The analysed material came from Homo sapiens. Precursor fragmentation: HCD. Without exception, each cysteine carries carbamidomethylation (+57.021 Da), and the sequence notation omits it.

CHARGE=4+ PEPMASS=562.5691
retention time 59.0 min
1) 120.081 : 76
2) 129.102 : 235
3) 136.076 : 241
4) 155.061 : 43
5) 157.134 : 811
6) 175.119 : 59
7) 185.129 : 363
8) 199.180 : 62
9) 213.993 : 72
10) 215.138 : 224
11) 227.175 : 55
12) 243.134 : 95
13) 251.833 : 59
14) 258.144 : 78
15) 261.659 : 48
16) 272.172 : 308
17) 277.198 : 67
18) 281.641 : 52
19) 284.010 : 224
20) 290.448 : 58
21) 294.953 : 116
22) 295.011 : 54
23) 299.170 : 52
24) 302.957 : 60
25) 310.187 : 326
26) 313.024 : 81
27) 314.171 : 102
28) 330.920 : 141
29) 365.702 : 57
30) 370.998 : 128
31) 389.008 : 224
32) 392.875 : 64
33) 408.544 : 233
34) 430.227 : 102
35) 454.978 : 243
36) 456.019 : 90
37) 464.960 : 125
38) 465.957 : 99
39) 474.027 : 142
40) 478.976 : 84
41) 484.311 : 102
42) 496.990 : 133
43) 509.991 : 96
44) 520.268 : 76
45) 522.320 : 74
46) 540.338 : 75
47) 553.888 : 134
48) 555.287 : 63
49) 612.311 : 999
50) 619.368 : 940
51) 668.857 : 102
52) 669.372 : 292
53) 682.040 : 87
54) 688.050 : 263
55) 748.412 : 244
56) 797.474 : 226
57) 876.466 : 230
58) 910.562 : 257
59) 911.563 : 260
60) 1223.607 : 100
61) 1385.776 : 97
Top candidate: [+42.0106]-ASGSVILKILPSYQEPHLPR (0.90)
Modified residues: acetylation on the N-terminus
Formula: C103H167N27O29
Bonds covered: 9 of 19
Taxon: Homo sapiens
Measured neutral mass: 2246.247 Da
Order taken from the database: A1-I9, P11-S12, H17-L18
Peak annotations:
* 136.076 = imm. Y
* 175.119 = y1
* 199.180 = int(IL-CO)
* 227.175 = int(IL)
* 261.659 = y4^2
* 272.172 = y2
* 310.187 = y5^2
* 365.702 = y6-H2O^2
* 408.544 = y10^3
* 430.227 = y7-NH3^2
* 520.268 = y8^2
* 522.320 = y4
* 612.311 = y10^2
* 619.368 = y5
* 668.857 = y11^2
* 748.412 = y6
* 876.466 = y7
* 911.563 = b9
* 1223.607 = y10